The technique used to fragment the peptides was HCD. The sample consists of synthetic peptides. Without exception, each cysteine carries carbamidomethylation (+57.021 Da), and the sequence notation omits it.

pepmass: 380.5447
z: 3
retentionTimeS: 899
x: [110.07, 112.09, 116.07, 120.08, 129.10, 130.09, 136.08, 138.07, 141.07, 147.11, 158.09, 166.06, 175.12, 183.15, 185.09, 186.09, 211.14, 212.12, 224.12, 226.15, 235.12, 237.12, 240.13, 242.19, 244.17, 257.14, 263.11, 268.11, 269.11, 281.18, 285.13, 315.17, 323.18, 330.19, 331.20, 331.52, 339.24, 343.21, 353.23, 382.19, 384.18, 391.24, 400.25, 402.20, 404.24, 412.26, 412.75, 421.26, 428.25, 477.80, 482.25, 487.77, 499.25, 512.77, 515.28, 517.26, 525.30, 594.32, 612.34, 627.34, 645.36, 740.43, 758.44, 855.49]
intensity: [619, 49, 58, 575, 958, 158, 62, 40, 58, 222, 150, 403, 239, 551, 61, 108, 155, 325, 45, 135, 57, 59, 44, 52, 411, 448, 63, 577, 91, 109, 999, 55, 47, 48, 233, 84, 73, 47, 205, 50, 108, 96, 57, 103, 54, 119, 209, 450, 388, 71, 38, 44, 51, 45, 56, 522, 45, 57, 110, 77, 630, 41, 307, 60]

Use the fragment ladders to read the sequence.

The precursor, m/z 380.5447 with charge state 3+, has neutral mass 1138.612 Da.

The y series is read from the C-terminus and starts from water plus a proton (19.018):
y1 147.11: +128.09 = K
y2 244.17: +97.06 = P
y3 331.20: +87.03 = S
y(n) 517.26: +186.06 = a gap, perhaps W, or A + D, or E + G
y(n) 645.36: +128.10 = K
y(n) 758.44: +113.08 = L/I
y(n) 855.49: +97.05 = P
From the final y ion to the full peptide (MH+): 284.13 = a gap, perhaps F + H

The b series is read from the N-terminus and starts from a proton (1.007):
b2 285.13: +284.12 = a gap, perhaps F + H
b3 382.19: +97.06 = P

These singly charged ions give only part of the sequence: <284.12>PLK<186.06>SPK. Read L as L or I.

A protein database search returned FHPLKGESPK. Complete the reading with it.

Gap 284.12 -> FH (284.127)
Gap 186.06 -> GE (186.064)
The peptide's calculated mass is 1138.613 Da.

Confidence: very high, 99%
Interpreted peaks: 147.11: y1, 244.17: y2, 331.20: y3, 517.26: y5, 645.36: y6, 323.18: y6(2+), 758.44: y7, 855.49: y8, 428.25: y8(2+), 331.52: y9(3+), 285.13: b2, 382.19: b3, 129.10: y1-H2O, 130.09: y1-NH3, 226.15: y2-H2O, 499.25: y5-H2O, 627.34: y6-H2O, 740.43: y7-H2O, 487.77: y9-H2O(2+), 257.14: a2, 183.15: int(PL-CO), 185.09: int(SP), 211.14: int(PL), 235.12: int(HP), 242.19: int(LK), 339.24: int(PLK), 402.20: int(KGES), 612.34: int(PLKGES), 110.07: immonium H, 120.08: immonium F